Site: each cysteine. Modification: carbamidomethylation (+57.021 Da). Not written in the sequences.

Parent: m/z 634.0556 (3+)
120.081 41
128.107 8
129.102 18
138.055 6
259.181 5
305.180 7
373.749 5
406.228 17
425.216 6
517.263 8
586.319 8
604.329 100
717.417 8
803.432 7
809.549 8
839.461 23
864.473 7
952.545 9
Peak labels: y3 +GTK (305.180), y4 +T (406.228), y6 +PT (604.329), y7 +L (717.417), y8 +F (864.473), b7 (809.549), y1-H2O (129.102), y6-H2O (586.319), imm F (120.081)
First choice: LKLVLLELNFLPTTGTK
Estimated confidence: probable, 90%
Modifications: none | Molecular formula: C90H154N20O24 | Monoisotopic mass: 1899.1445 Da | Mass error: +0.3 ppm | Matched intensity: 74% | Bond coverage: 6 of 16 | Measured neutral mass: 1899.145 Da

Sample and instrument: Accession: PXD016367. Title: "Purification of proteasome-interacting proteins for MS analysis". Species: Homo sapiens. Sample conditions: strain: HCT116; material: cells; genotype: PSMD6-EGFP-3xFLAG knock-in (homozygous); treatment: formaldehyde cross-linking 0.2%; extract: anti-FLAG pull-down, FLAG peptide elution. Proteins were digested with trypsin. The mass spectrometer used was Q Exactive, with HCD as the fragmentation method.